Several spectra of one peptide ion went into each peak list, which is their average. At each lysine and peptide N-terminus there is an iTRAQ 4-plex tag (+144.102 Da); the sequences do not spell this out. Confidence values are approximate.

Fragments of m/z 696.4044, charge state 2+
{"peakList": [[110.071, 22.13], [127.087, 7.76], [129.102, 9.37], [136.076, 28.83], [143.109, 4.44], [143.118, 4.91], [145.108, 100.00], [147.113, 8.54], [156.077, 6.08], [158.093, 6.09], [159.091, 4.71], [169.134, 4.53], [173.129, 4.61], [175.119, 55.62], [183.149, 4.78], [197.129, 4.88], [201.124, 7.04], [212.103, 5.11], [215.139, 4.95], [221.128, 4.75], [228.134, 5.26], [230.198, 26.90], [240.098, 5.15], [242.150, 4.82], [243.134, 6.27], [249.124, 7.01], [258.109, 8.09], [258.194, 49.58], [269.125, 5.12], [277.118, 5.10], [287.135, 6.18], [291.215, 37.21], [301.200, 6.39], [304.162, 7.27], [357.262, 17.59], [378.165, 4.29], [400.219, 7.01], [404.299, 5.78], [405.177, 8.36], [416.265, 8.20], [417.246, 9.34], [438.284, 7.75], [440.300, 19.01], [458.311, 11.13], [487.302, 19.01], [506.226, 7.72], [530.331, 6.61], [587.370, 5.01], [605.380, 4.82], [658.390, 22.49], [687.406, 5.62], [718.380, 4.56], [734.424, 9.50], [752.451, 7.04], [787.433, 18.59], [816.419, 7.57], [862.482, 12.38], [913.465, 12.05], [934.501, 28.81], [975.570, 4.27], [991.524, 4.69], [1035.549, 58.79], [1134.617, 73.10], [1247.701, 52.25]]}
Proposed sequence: IVTFEQILER - 0.99
Modifications: only the fixed ones; Elemental formula: C61[13C]3H106N15[15N]O18; Calculated mass: 1390.7942 Da; Cleavages seen: 9 of 9; Order not fixed by the main ion series: none
Ion assignments: tag ion at 145.11 | y1-NH3 at 158.09 | internal-VT-CO at 173.13 | y1 at 175.12 | internal-VT at 201.12 | internal-LE-CO at 215.14 | internal-TF-CO at 221.13 | a1 at 230.20 | internal-EQ-H2O at 240.10 | internal-QI at 242.15 | internal-LE at 243.13 | internal-TF at 249.12 | internal-EQ at 258.11 | b1 at 258.19 | internal-FE at 277.12 | y2-NH3 at 287.14 | y2 at 304.16 | b2 at 357.26 | internal-TFE at 378.17 | y3-NH3 at 400.22 | internal-FEQ at 405.18 | y3 at 417.25 | b3-H2O at 440.30 | b3 at 458.31 | internal-TFEQ at 506.23 | y4 at 530.33 | b4-H2O at 587.37 | b4 at 605.38 | y5 at 658.39 | p-H2O^2 at 687.41 | b5 at 734.42 | y6 at 787.43 | b6 at 862.48 | y7 at 934.50 | b7 at 975.57 | y8 at 1035.55 | y9 at 1134.62

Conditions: Species sampled: Plasmodium falciparum. Fragmentation: HCD.